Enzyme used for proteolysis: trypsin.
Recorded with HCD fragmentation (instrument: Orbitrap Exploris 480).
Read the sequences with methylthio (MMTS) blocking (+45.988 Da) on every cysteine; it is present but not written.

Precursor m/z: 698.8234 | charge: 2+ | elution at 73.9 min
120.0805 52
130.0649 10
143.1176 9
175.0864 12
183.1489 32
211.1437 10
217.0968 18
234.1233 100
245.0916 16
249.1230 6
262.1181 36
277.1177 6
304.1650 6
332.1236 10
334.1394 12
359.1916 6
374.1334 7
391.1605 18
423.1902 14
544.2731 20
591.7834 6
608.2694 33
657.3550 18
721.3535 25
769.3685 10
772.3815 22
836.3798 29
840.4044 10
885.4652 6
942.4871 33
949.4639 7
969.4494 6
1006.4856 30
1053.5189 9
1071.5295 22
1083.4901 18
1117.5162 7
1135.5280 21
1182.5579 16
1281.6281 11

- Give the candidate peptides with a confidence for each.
  NFEGLDLGQM(ox)EK
Match confidence: near certain
Other contenders: n/a

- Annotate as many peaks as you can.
    120.08 imm F
  234.12 a2
  245.09 b2-NH3
  249.12 FE-CO internal
  262.12 b2
  277.12 FE internal
  334.14 FEG internal
  359.19 y3-CH4SO
  374.13 b3-NH3
  391.16 b3
  423.19 y3
  544.27 y5-CH4SO
  608.27 y5
  657.36 y6-CH4SO
  721.35 y6
  772.38 y7-CH4SO
  836.38 y7
  885.47 y8-CH4SO
  942.49 y9-CH4SO
  949.46 y8
  1006.49 y9
  1071.53 y10-CH4SO
  1117.52 y10-H2O
  1135.53 y10
Probable second peptide in the scan: VAPIEGFVVVNEAGHNQGTR (3+), giving y7 769.37, y8 840.40, y9 969.45, y10 1083.49, y11 1182.56, y12 1281.63